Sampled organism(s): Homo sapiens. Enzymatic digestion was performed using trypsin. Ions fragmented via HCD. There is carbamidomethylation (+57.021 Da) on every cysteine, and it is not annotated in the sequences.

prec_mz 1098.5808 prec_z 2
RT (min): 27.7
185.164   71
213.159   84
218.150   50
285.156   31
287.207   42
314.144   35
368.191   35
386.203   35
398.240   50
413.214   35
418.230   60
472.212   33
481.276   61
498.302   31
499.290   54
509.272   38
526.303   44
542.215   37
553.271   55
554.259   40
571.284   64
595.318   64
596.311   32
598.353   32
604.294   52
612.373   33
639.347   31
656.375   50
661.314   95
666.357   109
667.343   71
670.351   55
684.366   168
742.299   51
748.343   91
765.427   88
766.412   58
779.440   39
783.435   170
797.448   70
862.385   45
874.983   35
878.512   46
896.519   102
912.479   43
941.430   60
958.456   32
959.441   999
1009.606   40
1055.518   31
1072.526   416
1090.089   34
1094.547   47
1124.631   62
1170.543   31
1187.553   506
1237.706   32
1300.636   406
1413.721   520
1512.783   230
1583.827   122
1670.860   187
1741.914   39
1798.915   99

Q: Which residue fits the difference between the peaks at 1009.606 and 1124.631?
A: The observed gap, 115.025, agrees with the residue mass of aspartate (D), 115.027.

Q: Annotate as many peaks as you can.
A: y2 +AK at 218.150; y4 +AQ[+0.9840] at 418.230; y6 +GE at 604.294; y7 +G at 661.314; y8 +S at 748.343; y9 +N at 862.385; y10 +P at 959.441; y11 +L at 1072.526; y12 +D at 1187.553; y13 +L at 1300.636; y14 +L at 1413.721; y15 +V at 1512.783; y16 +A at 1583.827; y17 +S at 1670.860; y19 +GA at 1798.915; b2 +LV at 213.159; b4 +GQ at 398.240; b6 +GA at 526.303; b8 +SA at 684.366; b9 +V at 783.435; b10 +L at 896.519; b11 +L at 1009.606; b12 +D at 1124.631; b13 +L at 1237.706; y10-H2O at 941.430; b6-NH3 at 509.272; b7-H2O at 595.318; b8-H2O at 666.357; b8-NH3 at 667.343; b9-H2O at 765.427; b9-NH3 at 766.412; b10-H2O at 878.512; a2 at 185.164; a6 at 498.302; a8 at 656.375; int(VGQ) at 285.156; int(GQGA) at 314.144

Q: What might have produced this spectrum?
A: LVGQGASAVLLDLPNSGGEAQ[+0.9840]AK
Confidence in the match: 99%
Runners-up: n/a

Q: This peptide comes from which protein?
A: 3-hydroxyacyl-CoA dehydrogenase type-2 (HSD17B10, Q99714), residues 30 to 52.